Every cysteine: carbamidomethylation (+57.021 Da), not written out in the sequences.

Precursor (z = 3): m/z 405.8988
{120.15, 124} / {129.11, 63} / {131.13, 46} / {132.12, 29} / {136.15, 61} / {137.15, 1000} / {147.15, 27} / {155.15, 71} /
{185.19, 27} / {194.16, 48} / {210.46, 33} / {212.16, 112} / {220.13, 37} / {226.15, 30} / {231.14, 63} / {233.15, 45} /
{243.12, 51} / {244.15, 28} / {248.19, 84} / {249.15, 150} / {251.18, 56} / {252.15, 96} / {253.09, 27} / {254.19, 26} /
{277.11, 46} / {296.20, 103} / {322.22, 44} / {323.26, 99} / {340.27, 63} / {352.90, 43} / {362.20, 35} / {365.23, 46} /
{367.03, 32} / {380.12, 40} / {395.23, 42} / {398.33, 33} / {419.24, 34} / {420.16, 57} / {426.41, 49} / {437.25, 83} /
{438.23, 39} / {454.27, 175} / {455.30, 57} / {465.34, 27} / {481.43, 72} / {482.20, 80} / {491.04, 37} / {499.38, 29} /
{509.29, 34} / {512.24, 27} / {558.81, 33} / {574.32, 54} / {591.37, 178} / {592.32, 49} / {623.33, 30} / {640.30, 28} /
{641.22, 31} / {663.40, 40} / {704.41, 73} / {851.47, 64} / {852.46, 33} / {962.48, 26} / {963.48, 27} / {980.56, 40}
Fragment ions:
155.15,y1 +K[Label:13C(6)15N(2)]
212.16,y2 +G
340.27,y3 +Q
454.27,y4 +N
591.37,y5 +H
296.20,y5²⁺
704.41,y6 +L
352.90,y6²⁺
851.47,y7 +F
426.41,y7²⁺
980.56,y8 +E
558.81,y9²⁺ +K[Label:13C(6)15N(2)]
365.23,b3 +VK[Label:13C(6)15N(2)]E
512.24,b4 +F
137.15,y1-H2O
194.16,y2-H2O
322.22,y3-H2O
323.26,y3-NH3
437.25,y4-NH3
249.15,b6-H2O³⁺ or b6-NH3³⁺
120.15,immonium F
455.30,y4+i
592.32,y5+i
852.46,y7+i
Plausible peptides:
#1 VK[Label:13C(6)15N(2)]EFLHNQGK[Label:13C(6)15N(2)] | confident
Elemental formula: C42[13C]12H86N12[15N]4O15; Matched intensity: 62%; Bonds covered: 9 of 9; Species: Homo sapiens; Neutral mass: 1214.675 Da; Residues whose order the peaks leave open: none

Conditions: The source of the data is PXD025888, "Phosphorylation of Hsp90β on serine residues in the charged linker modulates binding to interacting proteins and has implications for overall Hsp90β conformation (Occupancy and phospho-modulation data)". Sample origin: Homo sapiens. Acquired on Orbitrap Fusion. Low-resolution MS/MS; allow 0.5 m/z on fragment masses.